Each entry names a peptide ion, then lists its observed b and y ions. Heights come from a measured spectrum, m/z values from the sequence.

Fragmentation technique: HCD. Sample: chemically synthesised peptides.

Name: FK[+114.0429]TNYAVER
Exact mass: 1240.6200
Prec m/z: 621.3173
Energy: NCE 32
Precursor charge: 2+
#mass,I [%],label
852.421,100,y(7)
751.373,25,y(6)
637.330,12,y(5)
474.267,11,y(4)
175.119,8,y(1)
390.214,8,b(2)
547.783,8,y(8)^2
304.162,6,y(2)
491.261,6,b(3)
403.230,5,y(3)
1094.559,5,y(8)

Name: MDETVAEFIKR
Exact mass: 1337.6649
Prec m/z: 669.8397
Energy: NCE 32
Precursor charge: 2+
#mass,I [%],label
763.446,100,y(6)
247.075,43,b(2)
862.515,43,y(7)
963.562,31,y(8)
692.409,27,y(5)
563.366,22,y(4)
376.117,21,b(3)
175.119,19,y(1)
1092.605,18,y(9)
477.165,16,b(4)
546.806,15,y(9)^2
1207.632,15,y(10)
604.320,13,y(10)^2
303.214,8,y(2)
482.285,8,y(8)^2
416.298,6,y(3)
431.761,4,y(7)^2
576.233,3,b(5)
382.227,2,y(6)^2
647.271,1,b(6)
776.313,1,b(7)

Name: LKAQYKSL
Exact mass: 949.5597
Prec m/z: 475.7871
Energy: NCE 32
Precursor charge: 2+
#mass,I [%],label
709.388,100,y(6)
419.245,80,y(7)^2
219.134,49,y(2)
347.229,41,y(3)
242.186,39,b(2)
510.292,38,y(4)
837.483,33,y(7)
132.102,21,y(1)
732.440,17,b(6)
410.240,14,b(7)^2
313.223,13,b(3)
638.351,12,y(5)
604.345,9,b(5)
441.282,7,b(4)
819.472,5,b(7)

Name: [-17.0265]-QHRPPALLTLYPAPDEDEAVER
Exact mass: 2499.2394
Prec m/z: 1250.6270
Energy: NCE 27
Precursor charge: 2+
#mass,I [%],label
603.310,100,y(5)
847.379,72,y(7)
175.119,64,y(1)
405.199,43,b(3)
1653.875,29,b(15)
474.267,26,y(4)
1227.549,24,y(11)
1273.705,23,b(11)
1897.944,22,b(17)
718.337,14,y(6)
1110.642,8,b(10)
1048.531,7,y(19)^2
1059.459,7,y(9)
1441.795,7,b(13)
1049.516,6,b(19)^2
1126.582,6,y(20)^2
1390.612,6,y(12)
304.162,3,y(2)
403.230,3,y(3)
783.426,3,b(7)
1604.744,3,y(14)

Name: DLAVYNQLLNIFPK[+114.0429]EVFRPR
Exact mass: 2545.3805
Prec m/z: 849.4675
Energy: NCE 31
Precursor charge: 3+
#mass,I [%],label
1074.589,100,y(16)^2
300.155,68,b(3)
993.058,52,y(15)^2
229.118,43,b(2)
815.465,30,y(12)^2
872.007,27,y(13)^2
1124.124,26,y(17)^2
936.036,19,y(14)^2
758.923,17,y(11)^2
1159.642,16,y(18)^2
399.224,15,b(4)
645.359,8,y(9)^2
571.825,5,y(8)^2
701.901,4,y(10)^2
272.172,2,y(2)
562.287,2,b(5)
674.410,1,y(5)
676.330,1,b(6)
804.389,1,b(7)
917.473,1,b(8)
1142.643,1,y(8)

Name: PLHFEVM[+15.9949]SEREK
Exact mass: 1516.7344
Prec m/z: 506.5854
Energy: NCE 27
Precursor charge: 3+
#mass,I [%],label
654.306,100,y(10)^2
585.777,33,y(9)^2
710.848,22,y(11)^2
648.331,21,y(5)
348.203,15,b(3)
624.314,14,b(5)
211.144,13,b(2)
447.721,12,y(7)^2
312.661,9,b(5)^2
723.382,8,b(6)
795.367,8,y(6)
362.195,7,b(6)^2
398.187,7,y(6)^2
147.113,6,y(1)
512.242,6,y(8)^2
435.713,4,b(7)^2
561.299,4,y(4)
686.322,4,b(11)^2
1023.478,4,y(8)
432.257,3,y(3)
495.271,3,b(4)
894.435,3,y(7)
1170.546,3,y(9)
216.632,2,y(3)^2
324.669,1,y(5)^2

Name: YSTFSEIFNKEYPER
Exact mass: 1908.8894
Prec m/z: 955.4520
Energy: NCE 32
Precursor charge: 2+
#mass,I [%],label
1082.526,100,y(8)
564.278,66,y(4)
401.214,63,y(3)
935.458,52,y(7)
1195.611,51,y(9)
1411.685,46,y(11)
693.320,34,y(5)
821.415,33,y(6)
175.119,32,y(1)
1324.653,27,y(10)
779.880,19,y(12)^2
251.103,16,b(2)
830.404,16,y(13)^2
1558.754,14,y(12)
706.346,13,y(11)^2
352.150,10,b(3)
873.920,9,y(14)^2
598.309,6,y(9)^2
715.293,6,b(6)
1346.626,5,b(11)
1659.801,5,y(13)
828.377,3,b(7)
304.162,2,y(2)
541.767,2,y(8)^2
662.830,2,y(10)^2
1509.690,2,b(12)
499.219,1,b(4)

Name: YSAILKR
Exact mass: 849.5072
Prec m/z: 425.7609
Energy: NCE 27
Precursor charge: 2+
#mass,I [%],label
600.419,100,y(5)
687.451,90,y(6)
344.229,53,y(6)^2
416.298,50,y(3)
529.382,41,y(4)
300.713,39,y(5)^2
251.103,29,b(2)
175.119,15,y(1)
303.214,12,y(2)
322.140,10,b(3)
265.195,5,y(4)^2
435.224,4,b(4)

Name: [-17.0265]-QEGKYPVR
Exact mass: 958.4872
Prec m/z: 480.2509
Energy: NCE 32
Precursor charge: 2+
#mass,I [%],label
371.240,100,y(3)
534.303,73,y(4)
589.262,29,b(5)
175.119,22,y(1)
360.214,13,y(6)^2
426.198,8,b(4)
719.420,6,y(6)
241.082,5,b(2)
274.187,4,y(2)
331.703,4,y(5)^2
785.383,3,b(7)
662.398,2,y(5)
686.314,2,b(6)

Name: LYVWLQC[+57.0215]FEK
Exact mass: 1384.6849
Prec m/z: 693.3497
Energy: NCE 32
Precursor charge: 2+
#mass,I [%],label
277.155,100,b(2)
1010.476,86,y(7)
824.397,64,y(6)
1109.545,54,y(8)
583.254,35,y(4)
711.313,31,y(5)
376.223,13,b(3)
1110.544,12,b(8)
423.224,10,y(3)
147.113,9,y(1)
1272.608,9,y(9)
562.302,8,b(4)
276.155,6,y(2)
505.742,5,y(7)^2
675.386,1,b(5)

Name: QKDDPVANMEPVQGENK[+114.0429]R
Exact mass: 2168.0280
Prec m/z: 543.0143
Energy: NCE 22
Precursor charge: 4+
#mass,I [%],label
521.275,100,y(8)^2
743.857,68,y(12)^2
708.338,50,y(11)^2
585.797,33,y(9)^2
651.317,30,y(10)^2
1041.544,22,y(8)
342.172,21,b(6)^2
717.364,21,y(5)
683.336,16,b(6)
845.422,14,y(6)
584.267,13,b(5)
564.753,12,b(10)^2
434.712,10,b(8)^2
377.690,9,b(7)^2
496.240,9,y(12)^3
754.373,8,b(7)
423.215,7,y(6)^2
292.637,6,b(5)^2
472.561,6,y(11)^3
487.215,6,b(4)
868.416,6,b(8)
500.232,4,b(9)^2
531.300,4,y(3)
613.280,4,b(11)^2
347.853,3,y(8)^3
359.186,3,y(5)^2
434.547,3,y(10)^3
561.614,3,y(14)^3
175.119,2,y(1)
660.342,2,y(4)
662.814,2,b(12)^2
726.843,2,b(13)^2
793.391,2,y(13)^2
1170.586,2,y(9)
472.749,1,y(7)^2
529.263,1,y(13)^3
944.491,1,y(7)
999.456,1,b(9)